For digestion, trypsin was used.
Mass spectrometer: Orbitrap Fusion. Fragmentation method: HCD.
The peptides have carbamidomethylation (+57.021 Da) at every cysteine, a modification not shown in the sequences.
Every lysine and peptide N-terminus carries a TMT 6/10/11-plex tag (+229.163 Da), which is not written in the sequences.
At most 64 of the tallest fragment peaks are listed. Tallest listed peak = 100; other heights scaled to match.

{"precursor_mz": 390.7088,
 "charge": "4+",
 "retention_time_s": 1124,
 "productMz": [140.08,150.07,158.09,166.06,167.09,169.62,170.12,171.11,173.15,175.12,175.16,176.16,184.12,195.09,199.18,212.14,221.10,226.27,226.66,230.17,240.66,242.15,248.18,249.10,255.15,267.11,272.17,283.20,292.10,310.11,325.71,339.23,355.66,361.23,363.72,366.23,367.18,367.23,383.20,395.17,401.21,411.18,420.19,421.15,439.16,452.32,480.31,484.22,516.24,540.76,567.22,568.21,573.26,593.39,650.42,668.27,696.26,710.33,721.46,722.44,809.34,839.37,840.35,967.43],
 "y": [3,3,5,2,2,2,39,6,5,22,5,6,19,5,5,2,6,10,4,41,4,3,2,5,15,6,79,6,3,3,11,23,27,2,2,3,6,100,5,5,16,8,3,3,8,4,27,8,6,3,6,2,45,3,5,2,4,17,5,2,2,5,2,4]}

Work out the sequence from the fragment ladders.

Precursor (4+) at m/z 390.7088: neutral mass 1558.806 Da.

y series, read from the C-terminus, beginning at water plus a proton (19.018):
y1 175.12: +156.10 = R
y2 272.17: +97.05 = P
y3 401.21: +129.04 = E
y4 516.24: +115.03 = D
y5 573.26: +57.02 = G
y6 710.33: +137.07 = H
y7 839.37: +129.04 = E
y(n) 967.43: +128.06 = possibly Q, or A + G
Between the last y ion and the whole peptide (MH+): 592.38 = an open gap

The b ladder begins at 1.007 (a proton) and is read from the N-terminus:
b1 367.23: +366.22 = H with the terminal +229.16
b2 480.31: +113.08 = L/I
b3 593.39: +113.08 = L/I
b4 650.42: +57.03 = G
b5 721.46: +71.04 = A

The peptide assignment is HLLGAEHGDEPR, for which the calculated mass is 1558.805 Da. Note that the steps do not separate L from I.

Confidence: near certain, 99%
Peak annotations:
y1+ 175.12
y2+ 272.17
y3+ 401.21
y4+ 516.24
y5+ 573.26
y6+ 710.33
y6++ 355.66
y7+ 839.37
y7++ 420.19
y9+ 967.43
y9++ 484.22
y10++ 540.76
b1+ 367.23
b1++ 184.12
b2+ 480.31
b2++ 240.66
b3+ 593.39
b4+ 650.42
b4++ 325.71
b5+ 721.46
b5++ 361.23
y1-NH3+ 158.09
y2-NH3+ 255.15
y3-H2O+ 383.20
y7-H2O++ 411.18
a1+ 339.23
a2+ 452.32
internal-HG-CO 167.09
internal-LG 171.11
internal-HG 195.09
internal-LGA 242.15
internal-EH-H2O 249.10
internal-EH 267.11
internal-HGD 310.11
internal-GAEH 395.17
internal-EHGD 439.16
whole tag 230.17